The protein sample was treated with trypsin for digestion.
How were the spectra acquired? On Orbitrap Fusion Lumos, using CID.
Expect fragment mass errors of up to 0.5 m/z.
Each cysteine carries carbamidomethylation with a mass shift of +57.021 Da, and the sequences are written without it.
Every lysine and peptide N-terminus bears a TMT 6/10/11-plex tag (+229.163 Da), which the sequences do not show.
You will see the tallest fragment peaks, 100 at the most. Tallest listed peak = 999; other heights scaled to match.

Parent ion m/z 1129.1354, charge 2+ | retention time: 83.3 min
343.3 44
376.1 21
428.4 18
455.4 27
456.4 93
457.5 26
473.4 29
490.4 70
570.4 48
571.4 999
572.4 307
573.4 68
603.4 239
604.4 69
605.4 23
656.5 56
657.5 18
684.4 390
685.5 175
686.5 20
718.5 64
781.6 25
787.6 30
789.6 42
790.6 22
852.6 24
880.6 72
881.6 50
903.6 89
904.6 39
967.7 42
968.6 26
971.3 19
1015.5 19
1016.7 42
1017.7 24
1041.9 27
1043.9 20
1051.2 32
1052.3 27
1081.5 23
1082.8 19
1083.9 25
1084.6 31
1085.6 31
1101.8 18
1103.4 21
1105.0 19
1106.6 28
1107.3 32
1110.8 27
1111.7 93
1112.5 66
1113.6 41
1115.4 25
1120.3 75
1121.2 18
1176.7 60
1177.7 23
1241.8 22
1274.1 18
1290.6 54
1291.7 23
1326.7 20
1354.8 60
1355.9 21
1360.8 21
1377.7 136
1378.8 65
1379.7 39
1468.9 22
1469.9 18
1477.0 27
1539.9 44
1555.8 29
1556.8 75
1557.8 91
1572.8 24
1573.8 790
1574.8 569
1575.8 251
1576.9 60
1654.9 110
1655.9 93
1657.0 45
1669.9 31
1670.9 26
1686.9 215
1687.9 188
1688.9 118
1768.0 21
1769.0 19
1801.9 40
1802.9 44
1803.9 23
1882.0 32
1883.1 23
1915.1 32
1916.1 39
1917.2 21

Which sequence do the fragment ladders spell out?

The precursor ion (m/z 1129.1354, charge 2+) has a neutral mass of 2256.256 Da.

Here is the y series, read from the C-terminus and starting from water plus a proton (19.018):
y2 490.4: +471.4 = a gap (could be K(+229.16) + N, in either order)
y3 603.4: +113.0 = L/I
y4 718.5: +115.1 = D
y5 789.6: +71.1 = A
y6 903.6: +114.0 = N
y7 1016.7: +113.1 = L/I
y8 1176.7: +160.0 = C(+57.02)
y9 1290.6: +113.9 = N
y10 1377.7: +87.1 = S
y12 1573.8: +196.1 = a gap (could be P + V, in either order)
y13 1686.9: +113.1 = L/I
y14 1801.9: +115.0 = D
y15 1915.1: +113.2 = L/I
End of the y ladder to MH+: 342.2 = L/I with the terminal +229.16

The b series goes from the N-terminus, and its starting value is a proton (1.007):
b1 343.3: +342.3 = L/I with the terminal +229.16
b2 456.4: +113.1 = L/I
b3 571.4: +115.0 = D
b4 684.4: +113.0 = L/I
b5 781.6: +97.2 = P
b6 880.6: +99.0 = V
b7 967.7: +87.1 = S
b9 1241.8: +274.1 = a gap (could be C(+57.02) + N, or H + H, in either order)
b10 1354.8: +113.0 = L/I
b11 1468.9: +114.1 = N
b12 1539.9: +71.0 = A
b13 1654.9: +115.0 = D
b14 1768.0: +113.1 = L/I
b15 1882.0: +114.0 = N
Last b -> MH+ - H2O (whole peptide): 357.3 = K(+229.16)

The peptide that matches is LIDIPVSNCINADINK, with a calculated mass of 2256.255 Da. The mass differences alone cannot distinguish L from I.

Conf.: 0.99
Fragment annotation: 490.4 y2 | 603.4 y3 | 718.5 y4 | 789.6 y5 | 903.6 y6 | 1016.7 y7 | 1176.7 y8 | 1290.6 y9 | 1377.7 y10 | 1573.8 y12 | 787.6 y12++ | 1686.9 y13 | 1801.9 y14 | 1915.1 y15 | 343.3 b1 | 456.4 b2 | 571.4 b3 | 684.4 b4 | 781.6 b5 | 880.6 b6 | 967.7 b7 | 1241.8 b9 | 1354.8 b10 | 1468.9 b11 | 1539.9 b12 | 1654.9 b13 | 1768.0 b14 | 1882.0 b15 | 1555.8 y12-H2O | 1556.8 y12-NH3 | 1669.9 y13-NH3 | 428.4 a2 | 656.5 a4 | 852.6 a6 | 1120.3 precursor-H2O++ | 457.5 b2 M+1 | 572.4 b3 M+1 | 604.4 y3 M+1 | 685.5 b4 M+1 | 790.6 y5 M+1 | 881.6 b6 M+1 | 904.6 y6 M+1 | 968.6 b7 M+1 | 1017.7 y7 M+1 | 1177.7 y8 M+1 | 1291.7 y9 M+1 | 1355.9 b10 M+1 | 1378.8 y10 M+1 | 1469.9 b11 M+1 | 1557.8 y12-NH3 M+1 | 1574.8 y12 M+1 | 1655.9 b13 M+1 | 1670.9 y13-NH3 M+1 | 1687.9 y13 M+1 | 1769.0 b14 M+1 | 1802.9 y14 M+1 | 1883.1 b15 M+1 | 1916.1 y15 M+1